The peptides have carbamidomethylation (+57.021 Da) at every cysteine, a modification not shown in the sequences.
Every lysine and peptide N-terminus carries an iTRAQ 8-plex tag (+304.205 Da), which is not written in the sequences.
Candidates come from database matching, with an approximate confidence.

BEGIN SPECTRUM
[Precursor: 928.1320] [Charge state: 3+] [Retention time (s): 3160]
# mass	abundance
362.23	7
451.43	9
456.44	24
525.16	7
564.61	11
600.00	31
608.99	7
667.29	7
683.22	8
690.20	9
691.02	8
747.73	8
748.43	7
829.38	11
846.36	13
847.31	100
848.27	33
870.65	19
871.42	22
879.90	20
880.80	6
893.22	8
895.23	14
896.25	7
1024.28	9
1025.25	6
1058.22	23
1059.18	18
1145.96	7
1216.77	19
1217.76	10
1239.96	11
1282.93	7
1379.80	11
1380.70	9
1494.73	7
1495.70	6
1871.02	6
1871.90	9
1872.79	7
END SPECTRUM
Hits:
1) AAGYDLYSAYDYTIPSM[Oxidation]EK (confidence 99%)
Bonds covered: 9 of 18; Protein match: Deoxyuridine 5'-triphosphate nucleotidohydrolase (Dut, P70583); Precursor neutral mass: 2781.374 Da; Order not fixed by the main ion series: A1-Y4, D5-L6, Y7-A9, P15-E18
Assigned peaks: 600.00: b9-H2O++, 456.44: y5++, 1058.22: y15++ or b7+, 879.90: b13++, 1216.77: b9+, 895.23: b6+, 1379.80: b10+, 829.38: b12++, 1217.76: b9+ iso1, 1024.28: y6+, 1871.90: b14+, 451.43: y1+, 1380.70: b10+ iso1, 690.20: b10++, 747.73: b11++, 1872.79: b14+ iso1, 1494.73: b11+, 896.25: b6+ iso1, 608.99: b9++, 667.29: b4+, 1025.25: y6+ iso1, 1495.70: b11+ iso1

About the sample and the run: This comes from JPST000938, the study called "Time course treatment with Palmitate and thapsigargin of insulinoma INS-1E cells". The sample under study is from Rattus rattus. Sample details: material: INS-1E insulinoma cells; strain: INS-1E. Digestion of the proteins employed trypsin. Instrument and fragmentation method: LTQ Orbitrap Velos, CID. Fragment m/z values are accurate only to about 0.5.